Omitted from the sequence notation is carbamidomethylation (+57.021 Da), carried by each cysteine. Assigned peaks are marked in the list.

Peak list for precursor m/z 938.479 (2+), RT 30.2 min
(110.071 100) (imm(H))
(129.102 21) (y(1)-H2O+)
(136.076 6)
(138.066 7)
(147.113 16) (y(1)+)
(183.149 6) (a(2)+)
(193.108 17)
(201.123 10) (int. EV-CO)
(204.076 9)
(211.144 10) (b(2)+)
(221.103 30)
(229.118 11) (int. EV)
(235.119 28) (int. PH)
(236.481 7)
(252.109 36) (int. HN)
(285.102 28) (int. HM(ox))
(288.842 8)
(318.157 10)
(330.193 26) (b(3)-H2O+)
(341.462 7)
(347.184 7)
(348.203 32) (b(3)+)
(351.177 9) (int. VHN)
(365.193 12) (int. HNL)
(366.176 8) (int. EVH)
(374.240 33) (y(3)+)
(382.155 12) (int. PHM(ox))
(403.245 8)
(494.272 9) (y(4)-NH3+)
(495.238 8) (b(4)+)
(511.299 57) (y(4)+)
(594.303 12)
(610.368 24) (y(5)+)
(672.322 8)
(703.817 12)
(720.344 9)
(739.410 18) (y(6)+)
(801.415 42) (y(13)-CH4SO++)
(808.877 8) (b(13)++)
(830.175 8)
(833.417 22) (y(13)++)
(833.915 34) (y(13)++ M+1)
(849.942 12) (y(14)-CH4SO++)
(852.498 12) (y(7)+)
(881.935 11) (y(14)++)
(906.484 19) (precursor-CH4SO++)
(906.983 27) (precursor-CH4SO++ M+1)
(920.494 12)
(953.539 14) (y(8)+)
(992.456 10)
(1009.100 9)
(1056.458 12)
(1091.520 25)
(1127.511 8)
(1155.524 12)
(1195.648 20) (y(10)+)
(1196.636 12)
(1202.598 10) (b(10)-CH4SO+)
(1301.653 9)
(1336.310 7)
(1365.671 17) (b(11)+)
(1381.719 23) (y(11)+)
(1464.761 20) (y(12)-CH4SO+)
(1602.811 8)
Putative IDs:
1) LPHM(ox)WNQTIEVHNLK - secure, 99%
Modifications: oxidation on M4
Calculated mass: 1874.9461 Da
Cleavages seen: 13 of 14

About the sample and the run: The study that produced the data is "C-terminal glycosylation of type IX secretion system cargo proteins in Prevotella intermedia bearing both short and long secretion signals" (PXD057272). The biological material was derived from Prevotella intermedia ATCC 25611 = DSM 20706. Experimental condition: strain: ATCC 25611; medium: brain-heart infusion and tryptic soy broth with hemin, vitamin K and cysteine; time: 24 h growth. Protease used: trypsin. Instrument of acquisition: Orbitrap Fusion Lumos.